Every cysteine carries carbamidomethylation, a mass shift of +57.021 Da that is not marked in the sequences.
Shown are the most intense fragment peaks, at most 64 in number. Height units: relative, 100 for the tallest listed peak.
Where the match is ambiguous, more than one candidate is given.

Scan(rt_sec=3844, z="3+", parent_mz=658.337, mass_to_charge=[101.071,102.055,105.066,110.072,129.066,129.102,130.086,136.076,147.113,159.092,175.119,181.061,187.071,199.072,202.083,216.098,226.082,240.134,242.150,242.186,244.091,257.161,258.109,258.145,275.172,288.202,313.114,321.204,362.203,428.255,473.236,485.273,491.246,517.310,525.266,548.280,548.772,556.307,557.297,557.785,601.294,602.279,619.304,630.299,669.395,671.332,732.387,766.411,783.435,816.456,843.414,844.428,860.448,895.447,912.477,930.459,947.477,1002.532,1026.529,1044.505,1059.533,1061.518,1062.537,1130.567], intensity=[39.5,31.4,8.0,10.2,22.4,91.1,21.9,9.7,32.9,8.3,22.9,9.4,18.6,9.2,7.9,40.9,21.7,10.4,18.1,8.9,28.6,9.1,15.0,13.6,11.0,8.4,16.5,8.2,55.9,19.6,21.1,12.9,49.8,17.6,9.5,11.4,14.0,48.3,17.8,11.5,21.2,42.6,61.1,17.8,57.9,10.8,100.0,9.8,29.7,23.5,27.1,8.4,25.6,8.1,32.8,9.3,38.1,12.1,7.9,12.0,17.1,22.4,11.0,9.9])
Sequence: GAIKDALNENSQLQESQK
Match confidence: high, 99%
Other possibilities: -
Modified residues: none; Elemental formula: C81H137N25O32; Share of listed intensity explained: 79%; Bond coverage: 15 of 17; Protein's organism: Mus musculus; Observed mass: 1971.989 Da
Matched peaks: 147.113 (y1) | 275.172 (y2) | 362.203 (y3) | 491.246 (y4) | 619.304 (y5) | 732.387 (y6) | 860.448 (y7) | 947.477 (y8) | 1061.518 (y9) | 129.066 (b2) | 242.150 (b3) | 485.273 (b5) | 556.307 (b6) | 669.395 (b7) | 783.435 (b8) | 912.477 (b9) | 1026.529 (b10) | 129.102 (y1-H2O) | 130.086 (y1-NH3) | 257.161 (y2-H2O) | 258.145 (y2-NH3) | 473.236 (y4-H2O) | 601.294 (y5-H2O) | 602.279 (y5-NH3) | 843.414 (y7-NH3) | 930.459 (y8-NH3) | 1044.505 (y9-NH3) | 766.411 (b8-NH3) | 895.447 (b9-NH3) | 548.280 (b11-H2O++) | 548.772 (b11-NH3++) | 101.071 (a2) | 187.071 (internal DA) | 202.083 (internal NS) | 216.098 (internal SQ) | 226.082 (internal NE-H2O) | 242.186 (internal IK) | 244.091 (internal NE) | 258.109 (internal QE) | 102.055 (E immonium)

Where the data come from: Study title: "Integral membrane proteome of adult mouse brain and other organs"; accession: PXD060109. Organism(s): Mus musculus. The sample: genotype: wild type; material: spleen; extract: integral membrane fraction (carbonate-extracted); time: adult. The sample was digested using trypsin.